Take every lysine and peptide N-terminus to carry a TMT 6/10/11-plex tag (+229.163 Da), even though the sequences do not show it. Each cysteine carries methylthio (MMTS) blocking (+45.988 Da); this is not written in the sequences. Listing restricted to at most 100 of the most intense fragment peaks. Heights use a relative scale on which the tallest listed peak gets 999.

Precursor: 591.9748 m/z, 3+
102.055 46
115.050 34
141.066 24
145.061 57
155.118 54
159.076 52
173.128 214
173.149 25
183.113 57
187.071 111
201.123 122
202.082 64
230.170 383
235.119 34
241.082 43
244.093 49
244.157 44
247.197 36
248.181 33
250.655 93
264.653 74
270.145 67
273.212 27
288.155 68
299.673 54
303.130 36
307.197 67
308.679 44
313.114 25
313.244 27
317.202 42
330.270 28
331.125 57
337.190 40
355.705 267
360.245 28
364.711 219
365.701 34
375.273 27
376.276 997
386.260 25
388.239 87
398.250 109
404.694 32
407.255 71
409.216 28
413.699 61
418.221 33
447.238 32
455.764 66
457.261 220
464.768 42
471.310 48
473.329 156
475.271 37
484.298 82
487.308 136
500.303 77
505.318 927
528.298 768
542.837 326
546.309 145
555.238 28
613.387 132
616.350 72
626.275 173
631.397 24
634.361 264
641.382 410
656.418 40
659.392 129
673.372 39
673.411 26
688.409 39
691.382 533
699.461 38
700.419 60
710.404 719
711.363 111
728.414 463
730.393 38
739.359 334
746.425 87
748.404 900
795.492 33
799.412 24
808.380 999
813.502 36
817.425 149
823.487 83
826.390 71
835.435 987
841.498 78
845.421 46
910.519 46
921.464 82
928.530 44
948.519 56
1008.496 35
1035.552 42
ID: SAS[Phospho]ALSISGGEEK, confident
Mods: phosphorylation on S3
Molecular formula: C66[13C]8H127N16[15N]2O29P
Error: +3.5 ppm
Share of listed intensity explained: 73%
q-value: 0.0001
Neutral mass: 1772.903 Da
Order taken from the database: none
Explained peaks:
| m/z | ion |
|---|---|
| 808.380 | b6-H2O |
| 376.276 | y1 |
| 835.435 | y6 |
| 505.318 | y2 |
| 748.404 | y5 |
| 528.298 | b4-H3PO4 |
| 691.382 | y4 |
| 728.414 | b6-H3PO4 |
| 641.382 | b5-H3PO4 |
| 230.170 | cleaved tag |
| 739.359 | b5 |
| 634.361 | y3 |
| 457.261 | b3-H3PO4 |
| 173.128 | internal-LS-CO |
| 626.275 | b4 |
| 817.425 | y6-H2O |
| 487.308 | y2-H2O |
| 201.123 | internal-LS |
| 711.363 | a5 |
| 187.071 | internal-GE |
| 388.239 | b2 |
| 921.464 | b7-H2O |
| 841.498 | b7-H3PO4 |
| 616.350 | y3-H2O |
| 826.390 | b6 |
| 288.155 | internal-SIS |
| 270.145 | internal-SIS-H2O |
| 202.082 | internal-SGG |
| 331.125 | internal-SGGE |
| 183.113 | internal-LS-H2O |
| 145.061 | internal-SG |
| 948.519 | y7 |
| 159.076 | internal-GE-CO |
| 244.093 | internal-GGE |
| 102.055 | imm(E) |
| 928.530 | b8-H3PO4 |
| 308.679 | y3-H2O++ |
| 244.157 | y2-H2O++ |
| 1035.552 | y8 |
| 317.202 | b1 |
| 337.190 | y4-H2O++ |
| 673.372 | y4-H2O |
| 730.393 | y5-H2O |
| 1008.496 | b8-H2O |
| 115.050 | internal-GG |
| 365.701 | y5-H2O++ |
| 418.221 | y6++ |
| 360.245 | a2 |
| 409.216 | y6-H2O++ |
| 555.238 | b3 |

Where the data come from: The sample was obtained from Mus musculus. Sample conditions: strain: C57BL/6J; material: quadriceps muscle; extract: TiO2 phosphopeptide enrichment (acetyl-lysine flow-through); sex: male; mixed groups: young, aged, aged + Corylin, pooled reference. The protease used was trypsin. Instrument: Orbitrap Fusion Lumos.